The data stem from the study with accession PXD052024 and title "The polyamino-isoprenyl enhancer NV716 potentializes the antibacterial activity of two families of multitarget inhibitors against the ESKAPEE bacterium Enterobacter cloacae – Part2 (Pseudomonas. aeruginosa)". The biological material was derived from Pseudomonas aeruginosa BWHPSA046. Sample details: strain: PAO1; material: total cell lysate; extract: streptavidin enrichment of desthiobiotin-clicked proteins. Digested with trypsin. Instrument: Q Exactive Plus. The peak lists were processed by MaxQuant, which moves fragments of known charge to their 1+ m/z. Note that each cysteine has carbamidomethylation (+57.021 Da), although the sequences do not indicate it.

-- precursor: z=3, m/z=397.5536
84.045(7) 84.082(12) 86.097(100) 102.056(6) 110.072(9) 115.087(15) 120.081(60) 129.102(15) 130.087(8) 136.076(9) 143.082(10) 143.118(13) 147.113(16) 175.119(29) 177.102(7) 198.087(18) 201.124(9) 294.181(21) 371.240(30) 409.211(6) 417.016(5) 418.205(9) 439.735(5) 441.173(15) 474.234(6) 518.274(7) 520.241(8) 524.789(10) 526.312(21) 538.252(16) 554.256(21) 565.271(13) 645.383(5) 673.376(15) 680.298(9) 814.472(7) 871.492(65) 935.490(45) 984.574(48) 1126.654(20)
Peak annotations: {"175.119": "y1+ +R", "371.240": "y3+ +PV", "518.274": "y4+ +M(ox)", "526.312": "b6+", "673.376": "b7+ +F", "645.383": "a7+", "86.097": "imm L/I", "120.081": "imm F"}
Suggested sequence: RAALGGFM(ox)PVR
Probability correct: 85%
Lower-ranked matches: none
Modified residues: oxidation on M8
Calculated monoisotopic mass: 1189.6390 Da
Precursor mass error: -0.0 ppm
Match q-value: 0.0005
Taxon: Pseudomonas aeruginosa
Neutral mass: 1189.639 Da
Residues whose order the peaks leave open: R1-G6, P9-V10